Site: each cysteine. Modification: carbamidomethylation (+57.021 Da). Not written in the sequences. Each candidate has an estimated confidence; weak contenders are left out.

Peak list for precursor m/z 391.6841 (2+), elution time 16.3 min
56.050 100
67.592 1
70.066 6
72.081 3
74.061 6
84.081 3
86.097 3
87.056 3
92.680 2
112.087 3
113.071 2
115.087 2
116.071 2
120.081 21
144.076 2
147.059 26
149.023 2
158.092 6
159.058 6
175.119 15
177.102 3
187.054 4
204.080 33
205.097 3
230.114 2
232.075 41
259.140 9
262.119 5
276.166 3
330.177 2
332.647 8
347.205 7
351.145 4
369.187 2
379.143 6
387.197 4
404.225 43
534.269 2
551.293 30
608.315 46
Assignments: {"175.119": "y1 +R", "276.166": "y2 +T", "347.205": "y3 +A", "404.225": "y4 +G", "551.293": "y5 +F", "608.315": "y6 +G", "232.075": "b2 +[Carbamyl]-MG", "379.143": "b3 +F", "158.092": "y1-NH3", "259.140": "y2-NH3", "330.177": "y3-NH3", "387.197": "y4-NH3", "534.269": "y5-NH3", "147.059": "a1", "204.080": "a2", "351.145": "a3", "177.102": "internal GF-CO", "205.097": "internal GF", "230.114": "internal GAT", "262.119": "internal GFG", "74.061": "imm(T)", "112.087": "imm(R-NH3)", "120.081": "imm(F)"}
Possible sequences:
1. [Carbamyl]-MGFGATR (very likely, 90%)
Modifications: carbamylation on the N-terminus; Calculated mass: 781.3541 Da; Intensity explained: 68%; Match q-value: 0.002; Order not shown by the fragments: none

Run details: Conditions of this sample: method: data-dependent acquisition. Protein cleavage by trypsin. Fragmentation by HCD.